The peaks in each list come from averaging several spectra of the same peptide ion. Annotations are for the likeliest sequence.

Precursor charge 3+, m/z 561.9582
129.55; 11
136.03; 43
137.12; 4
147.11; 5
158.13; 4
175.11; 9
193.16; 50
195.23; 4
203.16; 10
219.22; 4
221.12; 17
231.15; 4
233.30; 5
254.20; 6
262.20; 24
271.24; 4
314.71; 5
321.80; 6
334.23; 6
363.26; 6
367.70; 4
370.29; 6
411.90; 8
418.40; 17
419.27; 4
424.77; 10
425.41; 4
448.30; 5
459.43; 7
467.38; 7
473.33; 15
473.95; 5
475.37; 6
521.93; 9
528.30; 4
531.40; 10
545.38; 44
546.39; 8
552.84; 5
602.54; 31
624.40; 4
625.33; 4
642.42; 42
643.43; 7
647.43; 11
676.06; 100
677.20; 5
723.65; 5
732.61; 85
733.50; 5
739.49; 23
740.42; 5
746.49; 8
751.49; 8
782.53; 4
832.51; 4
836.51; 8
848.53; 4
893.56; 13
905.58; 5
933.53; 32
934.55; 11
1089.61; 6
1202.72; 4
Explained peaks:
m/z 175.11: y1 +R
m/z 262.20: y2 +S
m/z 448.30: y4 +GE
m/z 545.38: y5 +P
m/z 642.42: y6 +P
m/z 321.80: y6++
m/z 739.49: y7 +P
m/z 370.29: y7++
m/z 836.51: y8 +P
m/z 933.53: y9 +P
m/z 467.38: y9++
m/z 1089.61: y10 +R
m/z 602.54: y11++ +N
m/z 676.06: y12++ +F
m/z 732.61: y13++ +L
m/z 221.12: b2 +GY
m/z 334.23: b3 +L
m/z 751.49: b6 +FNR
m/z 848.53: b7 +P
m/z 424.77: b7++
m/z 473.33: b8++ +P
m/z 521.93: b9++ +P
m/z 647.43: b12++ +PPG
m/z 158.13: y1-NH3
m/z 528.30: y5-NH3
m/z 624.40: y6-H2O
m/z 203.16: b2-H2O
m/z 746.49: b14-H2O++
m/z 193.16: a2
m/z 136.03: imm Y
m/z 546.39: y5 iso1
m/z 643.43: y6 iso1
m/z 740.42: y7 iso1
m/z 934.55: y9 iso1
Sequences that fit:
- GYLFNRPPPPPGESR: 99%
Elemental formula: C77H114N22O21
Monoisotopic mass: 1682.8529 Da
Share of listed intensity explained: 79%
Bonds covered: 13 of 14

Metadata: Species of origin: Zea mays. The method of fragmentation was HCD. Fragment tolerance: 0.5 m/z.